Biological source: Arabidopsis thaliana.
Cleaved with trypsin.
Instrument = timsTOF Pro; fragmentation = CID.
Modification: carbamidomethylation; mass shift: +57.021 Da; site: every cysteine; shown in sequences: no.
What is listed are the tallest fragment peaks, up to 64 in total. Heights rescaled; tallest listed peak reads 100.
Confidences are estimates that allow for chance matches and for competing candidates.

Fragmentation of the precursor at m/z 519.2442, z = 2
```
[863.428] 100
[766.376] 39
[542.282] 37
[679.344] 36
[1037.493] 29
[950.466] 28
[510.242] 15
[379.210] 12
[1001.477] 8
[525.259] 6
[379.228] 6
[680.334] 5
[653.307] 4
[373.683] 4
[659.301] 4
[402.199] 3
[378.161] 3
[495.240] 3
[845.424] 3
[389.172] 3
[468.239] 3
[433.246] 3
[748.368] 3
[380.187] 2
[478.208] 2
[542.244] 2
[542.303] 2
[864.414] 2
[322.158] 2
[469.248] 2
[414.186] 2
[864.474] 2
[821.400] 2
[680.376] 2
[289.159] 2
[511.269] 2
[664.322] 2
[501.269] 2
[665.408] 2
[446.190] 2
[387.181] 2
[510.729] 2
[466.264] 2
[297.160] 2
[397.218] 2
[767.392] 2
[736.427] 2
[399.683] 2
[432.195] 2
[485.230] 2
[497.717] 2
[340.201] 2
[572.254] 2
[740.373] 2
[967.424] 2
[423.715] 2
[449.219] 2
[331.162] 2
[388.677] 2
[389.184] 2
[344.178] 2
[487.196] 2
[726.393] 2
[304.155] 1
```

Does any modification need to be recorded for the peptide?
No modification to report.

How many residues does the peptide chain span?
9 residues in total.

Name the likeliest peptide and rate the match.
SSPSHYGFR, probability 0.99

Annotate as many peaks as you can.
y4 (542.282), y5 (679.344), y6 (766.376), y7 (863.428), y8 (950.466), b8++ (432.195), y4-NH3 (525.259), y6-H2O (748.368), y7-H2O (845.424), b5-H2O (478.208), precursor-H2O++ (510.242), precursor (1037.493), PSH internal (322.158), PSHYG internal (542.244)